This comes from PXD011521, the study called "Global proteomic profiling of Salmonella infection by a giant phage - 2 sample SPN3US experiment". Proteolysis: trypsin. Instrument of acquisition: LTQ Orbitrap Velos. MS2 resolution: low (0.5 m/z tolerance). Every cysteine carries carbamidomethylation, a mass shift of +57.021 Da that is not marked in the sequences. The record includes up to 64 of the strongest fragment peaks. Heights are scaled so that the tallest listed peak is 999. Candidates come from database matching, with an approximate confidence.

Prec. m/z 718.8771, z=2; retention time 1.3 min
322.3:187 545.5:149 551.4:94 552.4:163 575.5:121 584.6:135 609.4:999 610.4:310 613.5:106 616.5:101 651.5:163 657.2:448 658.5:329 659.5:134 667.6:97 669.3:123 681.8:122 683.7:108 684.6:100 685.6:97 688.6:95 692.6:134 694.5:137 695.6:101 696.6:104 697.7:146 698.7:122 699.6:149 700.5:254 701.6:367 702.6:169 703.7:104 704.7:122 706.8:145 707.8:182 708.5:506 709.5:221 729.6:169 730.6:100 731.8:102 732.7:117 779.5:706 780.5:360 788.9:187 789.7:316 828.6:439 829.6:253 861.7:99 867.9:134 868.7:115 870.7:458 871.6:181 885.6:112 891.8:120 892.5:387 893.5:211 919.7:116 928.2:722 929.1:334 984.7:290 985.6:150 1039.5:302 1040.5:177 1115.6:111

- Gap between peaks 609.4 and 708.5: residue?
  The difference is 99.1, which corresponds to valine (V), residue mass 99.1.

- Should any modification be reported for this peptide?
  None to report.

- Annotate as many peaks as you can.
  322.3 is y2, 552.4 is y4, 609.4 is y5, 708.5 is y6, 779.5 is y7, 892.5 is y8, 1039.5 is y9, 584.6 is y10^2+, 545.5 is b5, 658.5 is b6, 729.6 is b7, 828.6 is b8, 885.6 is b9, 1115.6 is b11, 610.4 is y5 isotope, 659.5 is b6 isotope, 709.5 is y6 isotope, 730.6 is b7 isotope, 780.5 is y7 isotope, 829.6 is b8 isotope, 893.5 is y8 isotope, 1040.5 is y9 isotope

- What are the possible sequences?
  LGVQFLAVGDDFR
Reliability: almost certain, 99%

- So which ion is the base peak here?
  m/z 609.4 is due to y5, that is, the last 5 residues (GDDFR), charge 1+.

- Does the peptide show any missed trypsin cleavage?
  The peptide contains none.

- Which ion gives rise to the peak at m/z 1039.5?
  Assignment for m/z 1039.5: y9, i.e. the last 9 residues (FLAVGDDFR), charge 1+.

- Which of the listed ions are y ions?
  y2, y4, y5, y6, y7, y8, y9 and y10.